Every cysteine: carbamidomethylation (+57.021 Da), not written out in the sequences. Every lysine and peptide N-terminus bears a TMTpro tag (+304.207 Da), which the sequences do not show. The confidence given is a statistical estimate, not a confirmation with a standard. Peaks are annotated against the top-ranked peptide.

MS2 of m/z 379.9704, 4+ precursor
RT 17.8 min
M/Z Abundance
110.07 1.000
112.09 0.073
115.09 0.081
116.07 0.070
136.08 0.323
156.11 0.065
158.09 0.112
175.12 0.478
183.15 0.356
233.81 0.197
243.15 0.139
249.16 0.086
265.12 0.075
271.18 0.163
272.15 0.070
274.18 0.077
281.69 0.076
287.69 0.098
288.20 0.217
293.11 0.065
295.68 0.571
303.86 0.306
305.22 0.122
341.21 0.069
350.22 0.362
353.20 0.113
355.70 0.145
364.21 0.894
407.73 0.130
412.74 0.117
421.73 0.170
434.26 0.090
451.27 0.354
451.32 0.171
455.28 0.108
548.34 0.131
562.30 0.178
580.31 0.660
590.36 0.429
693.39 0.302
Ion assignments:
- immonium H, 110.07
- immonium R-NH3, 112.09
- immonium Y, 136.08
- y1-NH3, 158.09
- y1, 175.12
- b3 3+, 243.15
- internal-EY-CO, 265.12
- y2-NH3, 271.18
- y2, 288.20
- internal-EY, 293.11
- b2 2+, 295.68
- tag ion, 305.22
- b3-NH3 2+, 355.70
- b3 2+, 364.21
- b4 2+, 412.74
- b1, 434.26
- y3, 451.27
- y4-H2O, 562.30
- y4, 580.31
- b2, 590.36
- y5, 693.39
Possible sequences:
#1 ERHPLEYLR 99%
Calculated monoisotopic mass: 1515.8483 Da
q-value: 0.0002
Taxon: Homo sapiens

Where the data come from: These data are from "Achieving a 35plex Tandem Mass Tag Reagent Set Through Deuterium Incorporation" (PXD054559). The sample was obtained from Homo sapiens. Sample details: material: cells. Digestion of the proteins employed trypsin. These are HCD spectra.